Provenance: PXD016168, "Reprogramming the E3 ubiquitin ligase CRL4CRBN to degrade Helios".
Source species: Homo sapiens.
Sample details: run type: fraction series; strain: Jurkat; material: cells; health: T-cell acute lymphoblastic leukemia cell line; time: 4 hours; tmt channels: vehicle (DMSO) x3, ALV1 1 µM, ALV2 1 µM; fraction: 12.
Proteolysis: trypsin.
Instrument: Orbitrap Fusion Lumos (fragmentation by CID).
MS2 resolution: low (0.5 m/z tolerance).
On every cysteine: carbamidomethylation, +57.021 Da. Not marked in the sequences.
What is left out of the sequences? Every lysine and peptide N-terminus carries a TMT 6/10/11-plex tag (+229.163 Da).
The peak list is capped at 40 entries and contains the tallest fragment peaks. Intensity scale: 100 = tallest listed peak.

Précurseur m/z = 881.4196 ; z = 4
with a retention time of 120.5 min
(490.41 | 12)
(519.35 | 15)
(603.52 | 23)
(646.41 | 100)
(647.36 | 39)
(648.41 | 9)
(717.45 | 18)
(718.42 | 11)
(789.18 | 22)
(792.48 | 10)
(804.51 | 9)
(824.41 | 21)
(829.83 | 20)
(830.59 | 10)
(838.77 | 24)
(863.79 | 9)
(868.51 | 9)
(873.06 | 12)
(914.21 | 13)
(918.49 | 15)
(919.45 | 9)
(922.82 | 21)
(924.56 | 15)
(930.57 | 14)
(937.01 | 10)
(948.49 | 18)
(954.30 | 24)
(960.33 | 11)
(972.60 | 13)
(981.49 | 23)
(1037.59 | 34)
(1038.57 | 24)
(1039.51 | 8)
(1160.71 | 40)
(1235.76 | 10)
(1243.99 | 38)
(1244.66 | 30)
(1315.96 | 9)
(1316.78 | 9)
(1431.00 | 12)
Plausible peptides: {"SAMCLTGSPQEQGVSVVSEEGLENSAPESASR": 0.90}
PTMs: only the fixed ones | Error: +1.1 ppm | Explained intensity: 52% | Bonds covered: 10 of 31 | Measured neutral mass: 3521.649 Da | Stretches of unproven order: S1-M3, C4-L5, G7-S8, P9-V14, S15-G21, L22-E23, P27-R32
Interpreted peaks:
  646.41 y6
  717.45 y7
  804.51 y8
  918.49 y9
  1160.71 y11
  924.56 y18^2
  1243.99 y24^2
  1315.96 y26^2
  519.35 b3
  792.48 b5
  1037.59 b8
  1244.66 b10-H2O
  647.36 y6 iso1
  919.45 y9 iso1
  1038.57 b8 iso1